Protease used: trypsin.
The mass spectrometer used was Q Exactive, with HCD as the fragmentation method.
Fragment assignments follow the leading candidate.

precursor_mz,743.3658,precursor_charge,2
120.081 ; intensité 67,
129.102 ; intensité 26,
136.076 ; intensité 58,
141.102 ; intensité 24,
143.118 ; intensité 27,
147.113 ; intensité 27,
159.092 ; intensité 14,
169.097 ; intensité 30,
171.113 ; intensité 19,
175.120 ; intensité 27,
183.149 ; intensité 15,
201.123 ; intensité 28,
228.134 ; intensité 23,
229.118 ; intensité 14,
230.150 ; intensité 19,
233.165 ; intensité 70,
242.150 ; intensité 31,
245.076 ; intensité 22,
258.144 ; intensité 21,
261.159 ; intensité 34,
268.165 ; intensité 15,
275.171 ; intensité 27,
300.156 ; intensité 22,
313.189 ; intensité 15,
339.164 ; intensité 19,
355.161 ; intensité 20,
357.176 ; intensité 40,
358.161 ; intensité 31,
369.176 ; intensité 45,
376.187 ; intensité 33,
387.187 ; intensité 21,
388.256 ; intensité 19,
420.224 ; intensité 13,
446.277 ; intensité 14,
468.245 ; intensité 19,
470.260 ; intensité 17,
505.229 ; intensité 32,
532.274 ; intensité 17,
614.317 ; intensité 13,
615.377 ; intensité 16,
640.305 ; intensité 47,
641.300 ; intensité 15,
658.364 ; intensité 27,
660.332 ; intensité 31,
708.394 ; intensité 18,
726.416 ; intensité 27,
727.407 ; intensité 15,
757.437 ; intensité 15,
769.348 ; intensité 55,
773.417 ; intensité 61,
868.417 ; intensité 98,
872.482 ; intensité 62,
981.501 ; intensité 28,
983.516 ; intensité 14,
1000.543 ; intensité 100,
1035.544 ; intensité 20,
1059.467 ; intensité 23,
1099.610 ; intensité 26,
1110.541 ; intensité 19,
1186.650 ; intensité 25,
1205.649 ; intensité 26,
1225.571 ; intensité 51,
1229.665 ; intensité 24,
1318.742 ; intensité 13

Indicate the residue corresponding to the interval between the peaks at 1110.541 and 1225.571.
Delta = 115.030; match: aspartate (D) (residue mass 115.027).

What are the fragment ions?
- y1 +R, 175.120
- y4 +STG, 420.224
- y6 +GY, 640.305
- y7 +E, 769.348
- y8 +V, 868.417
- y9 +I, 981.501
- y10 +E, 1110.541
- y11 +D, 1225.571
- b2 +FL, 261.159
- b3 +D, 376.187
- b4 +E, 505.229
- a2, 233.165
- internal LDE, 358.161
- imm. F, 120.081
- imm. Y, 136.076

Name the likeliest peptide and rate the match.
{"FLDEIVEGYSTGR": "confident"}
Another precursor seems to contribute: APLGLYFHAAWLK, charge 2, m/z 743.91; its peaks: y1 147.113, b2 169.097, y3 446.277, y7 872.482, y8 1035.544, y10 1205.649